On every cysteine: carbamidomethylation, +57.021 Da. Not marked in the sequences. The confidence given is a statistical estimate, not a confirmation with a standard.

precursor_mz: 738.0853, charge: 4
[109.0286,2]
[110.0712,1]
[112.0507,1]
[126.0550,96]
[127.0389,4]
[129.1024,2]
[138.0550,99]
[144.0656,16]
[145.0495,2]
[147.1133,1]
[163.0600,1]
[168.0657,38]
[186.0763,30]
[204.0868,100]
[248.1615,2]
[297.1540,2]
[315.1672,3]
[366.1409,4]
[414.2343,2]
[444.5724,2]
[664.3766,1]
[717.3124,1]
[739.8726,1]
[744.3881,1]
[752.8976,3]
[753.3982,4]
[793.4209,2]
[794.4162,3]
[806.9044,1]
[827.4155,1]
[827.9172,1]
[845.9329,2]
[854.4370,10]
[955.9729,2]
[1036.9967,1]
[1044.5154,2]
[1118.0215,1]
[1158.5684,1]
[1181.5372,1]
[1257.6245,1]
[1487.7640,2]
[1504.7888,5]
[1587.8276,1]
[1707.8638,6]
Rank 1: VSQVLHEGGHNVTK carrying about 1445 Da of N-glycan of unsettled composition
Posterior probability: 90%
Fragment matches: 110.07 (imm H); 129.10 (y(1)-H2O); 138.06 (HexNAc fragment); 144.07 (HexNAc fragment); 147.11 (y(1)); 168.07 (HexNAc-2H2O); 186.08 (HexNAc-H2O); 204.09 (HexNAc); 248.16 (y(2)); 297.15 (b(3)-H2O); 315.17 (b(3)); 366.14 (HexHexNAc); 414.23 (b(4)); 664.38 (b(6)); 752.90 (Y0++); 753.40 (Y0++ isotope); 793.42 (b(7)); 854.44 (Y1++); 955.97 (Y2++); 1037.00 (Y3++); 1044.52 (b(10)); 1118.02 (Y4++); 1158.57 (b(11)); 1257.62 (b(12)); 1504.79 (Y0); 1707.86 (Y1)

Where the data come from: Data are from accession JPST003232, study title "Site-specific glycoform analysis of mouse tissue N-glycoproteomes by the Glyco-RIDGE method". The sample under study is from Mus musculus. Sample conditions: material: liver. Proteins were digested with trypsin. The spectra were recorded on LTQ Orbitrap Velos.